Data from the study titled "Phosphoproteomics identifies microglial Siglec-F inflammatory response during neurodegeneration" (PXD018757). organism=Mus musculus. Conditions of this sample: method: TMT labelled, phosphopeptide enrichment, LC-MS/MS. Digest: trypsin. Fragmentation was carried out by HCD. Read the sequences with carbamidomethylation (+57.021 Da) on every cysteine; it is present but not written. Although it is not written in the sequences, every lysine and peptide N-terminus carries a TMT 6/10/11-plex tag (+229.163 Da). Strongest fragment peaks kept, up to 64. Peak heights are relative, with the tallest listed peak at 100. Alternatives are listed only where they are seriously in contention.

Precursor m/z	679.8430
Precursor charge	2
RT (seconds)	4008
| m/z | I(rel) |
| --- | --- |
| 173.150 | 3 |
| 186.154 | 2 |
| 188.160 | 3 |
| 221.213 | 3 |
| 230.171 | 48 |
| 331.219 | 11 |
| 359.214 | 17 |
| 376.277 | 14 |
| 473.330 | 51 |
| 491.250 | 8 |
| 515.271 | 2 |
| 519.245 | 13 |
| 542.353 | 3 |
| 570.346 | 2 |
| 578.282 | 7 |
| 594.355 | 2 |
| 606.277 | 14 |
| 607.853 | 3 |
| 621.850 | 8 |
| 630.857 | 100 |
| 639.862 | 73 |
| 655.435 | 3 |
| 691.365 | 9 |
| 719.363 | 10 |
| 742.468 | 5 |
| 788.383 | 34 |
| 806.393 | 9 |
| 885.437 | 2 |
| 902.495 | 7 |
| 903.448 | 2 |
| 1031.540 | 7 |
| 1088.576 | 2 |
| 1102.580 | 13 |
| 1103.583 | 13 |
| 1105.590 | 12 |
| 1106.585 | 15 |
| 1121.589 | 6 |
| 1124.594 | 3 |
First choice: ECSLS(ph)PK, probability 99%
PTMs: phosphorylation on S5 | Chemical formula: C49[13C]8H98N11[15N]2O20PS | Calculated monoisotopic mass: 1357.6718 Da | Mass error: -0.3 ppm | Matched intensity: 66% | Bonds covered: 6 of 6 | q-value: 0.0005
Explained peaks: 630.857 (precursor-H3PO4++); 473.330 (y2+); 230.171 (intact tag); 788.383 (b5-H3PO4+); 359.214 (b1+); 606.277 (b3+); 376.277 (y1+); 519.245 (b2+); 331.219 (a1+); 719.363 (b4+); 691.365 (a4+); 491.250 (a2+); 578.282 (a3+); 902.495 (y6-H3PO4+); 742.468 (y5-H3PO4+); 655.435 (y4-H3PO4+); 542.353 (y3-H3PO4+); 885.437 (b6-H3PO4+)